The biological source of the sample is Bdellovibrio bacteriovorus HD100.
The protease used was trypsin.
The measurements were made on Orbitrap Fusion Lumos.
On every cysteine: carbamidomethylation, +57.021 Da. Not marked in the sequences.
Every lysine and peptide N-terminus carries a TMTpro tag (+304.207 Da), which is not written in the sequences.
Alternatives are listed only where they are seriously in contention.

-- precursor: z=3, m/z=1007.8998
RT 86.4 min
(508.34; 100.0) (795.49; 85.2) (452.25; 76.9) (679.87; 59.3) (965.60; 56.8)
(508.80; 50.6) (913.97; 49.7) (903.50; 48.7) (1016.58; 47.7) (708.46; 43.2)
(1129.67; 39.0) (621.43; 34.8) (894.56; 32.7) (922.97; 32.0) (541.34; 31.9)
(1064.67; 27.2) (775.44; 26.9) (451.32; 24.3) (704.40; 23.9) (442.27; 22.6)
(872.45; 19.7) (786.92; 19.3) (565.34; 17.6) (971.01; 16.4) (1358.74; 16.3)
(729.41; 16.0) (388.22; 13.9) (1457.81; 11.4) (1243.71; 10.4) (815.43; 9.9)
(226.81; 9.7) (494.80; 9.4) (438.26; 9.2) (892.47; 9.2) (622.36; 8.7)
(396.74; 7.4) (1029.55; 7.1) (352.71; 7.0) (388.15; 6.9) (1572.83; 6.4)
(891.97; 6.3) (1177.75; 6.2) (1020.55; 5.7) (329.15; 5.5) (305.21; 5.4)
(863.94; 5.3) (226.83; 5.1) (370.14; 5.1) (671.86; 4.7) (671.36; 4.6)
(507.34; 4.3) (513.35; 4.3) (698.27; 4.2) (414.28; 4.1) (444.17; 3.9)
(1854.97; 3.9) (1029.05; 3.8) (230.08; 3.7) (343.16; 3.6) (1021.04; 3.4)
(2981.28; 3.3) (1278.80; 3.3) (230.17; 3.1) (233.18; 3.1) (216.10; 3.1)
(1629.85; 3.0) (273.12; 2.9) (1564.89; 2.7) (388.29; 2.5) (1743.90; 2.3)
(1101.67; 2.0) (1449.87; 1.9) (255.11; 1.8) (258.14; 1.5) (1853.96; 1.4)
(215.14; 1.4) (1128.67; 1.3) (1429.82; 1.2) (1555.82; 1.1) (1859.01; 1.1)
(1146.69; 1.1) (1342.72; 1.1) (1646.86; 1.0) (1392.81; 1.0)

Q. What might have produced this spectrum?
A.
1. HVYAQIINDVDGNTLVAVSSLGK: 0.99

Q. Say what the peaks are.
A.
| m/z | ion |
|---|---|
| 215.14 | int. TL |
| 216.10 | int. NT |
| 230.08 | int. ND |
| 255.11 | int. GNT-18 |
| 258.14 | int. AVS |
| 273.12 | int. GNT |
| 305.21 | tag ion |
| 329.15 | int. NDV |
| 343.16 | int. IND |
| 352.71 | b_3(2+) |
| 388.15 | int. DGNT |
| 388.22 | b_4(2+) |
| 414.28 | a_1 |
| 442.27 | b_1 |
| 444.17 | int. NDVD |
| 451.32 | y_1 |
| 452.25 | b_5(2+) |
| 508.34 | y_2 |
| 508.80 | b_6(2+) |
| 513.35 | a_2 |
| 541.34 | b_2 |
| 565.34 | b_7(2+) |
| 621.43 | y_3 |
| 622.36 | b_8(2+) |
| 671.36 | b_9-17(2+) |
| 671.86 | b_9-17(2+) M+1 |
| 679.87 | b_9(2+) |
| 704.40 | b_3 |
| 708.46 | y_4 |
| 729.41 | b_10(2+) |
| 775.44 | b_4 |
| 786.92 | b_11(2+) |
| 795.49 | y_5 |
| 815.43 | b_12(2+) |
| 863.94 | b_13-17(2+) |
| 872.45 | b_13(2+) |
| 894.56 | y_6 |
| 903.50 | b_5 |
| 913.97 | b_14-18(2+) |
| 922.97 | b_14(2+) |
| 965.60 | y_7 |
| 971.01 | b_15-17(2+) |
| 1016.58 | b_6 |
| 1020.55 | b_16-17(2+) |
| 1029.05 | b_16(2+) |
| 1029.55 | b_16(2+) M+1 |
| 1064.67 | y_8 |
| 1101.67 | a_7 |
| 1129.67 | b_7 |
| 1177.75 | y_9 |
| 1243.71 | b_8 |
| 1278.80 | y_10 |
| 1358.74 | b_9 |
| 1429.82 | a_10 |
| 1449.87 | y_12 |
| 1457.81 | b_10 |
| 1555.82 | b_11-17 |
| 1564.89 | y_13 |
| 1572.83 | b_11 |
| 1629.85 | b_12 |
| 1743.90 | b_13 |

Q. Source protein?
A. Large ribosomal subunit protein uL18 (rplR, Q6MJ28), residues 44 to 66.

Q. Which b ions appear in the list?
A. b1, b2, b3, b4, b5, b6, b7, b8, b9, b10, b11, b12, b13, b14 and b16.

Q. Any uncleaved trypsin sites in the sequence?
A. Count: 0.